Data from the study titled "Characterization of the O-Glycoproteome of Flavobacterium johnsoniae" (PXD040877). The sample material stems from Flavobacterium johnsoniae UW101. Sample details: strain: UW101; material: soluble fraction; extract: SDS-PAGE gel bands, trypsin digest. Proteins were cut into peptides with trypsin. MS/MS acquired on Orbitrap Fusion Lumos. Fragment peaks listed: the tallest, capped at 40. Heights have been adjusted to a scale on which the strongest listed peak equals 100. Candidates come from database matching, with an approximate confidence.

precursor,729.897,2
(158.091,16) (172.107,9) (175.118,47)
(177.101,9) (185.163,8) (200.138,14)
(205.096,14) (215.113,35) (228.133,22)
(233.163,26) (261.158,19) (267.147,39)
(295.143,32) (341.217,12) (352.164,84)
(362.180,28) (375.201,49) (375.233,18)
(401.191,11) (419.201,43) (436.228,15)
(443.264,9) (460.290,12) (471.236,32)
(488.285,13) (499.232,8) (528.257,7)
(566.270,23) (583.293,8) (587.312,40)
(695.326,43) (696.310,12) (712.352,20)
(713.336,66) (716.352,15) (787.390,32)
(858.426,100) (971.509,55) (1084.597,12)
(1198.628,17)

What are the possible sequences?
  FLNLIAAEPDISR	very high

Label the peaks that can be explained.
158.091 y1-NH3
175.118 y1
200.138 internal-LN-CO
228.133 internal-LN
233.163 a2
261.158 b2
341.217 internal-LNL
375.201 b3
375.233 y3
460.290 a4
488.285 b4
587.312 y5
716.352 y6
787.390 y7
858.426 y8
971.509 y9
1084.597 y10
1198.628 y11

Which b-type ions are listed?
b2, b3 and b4.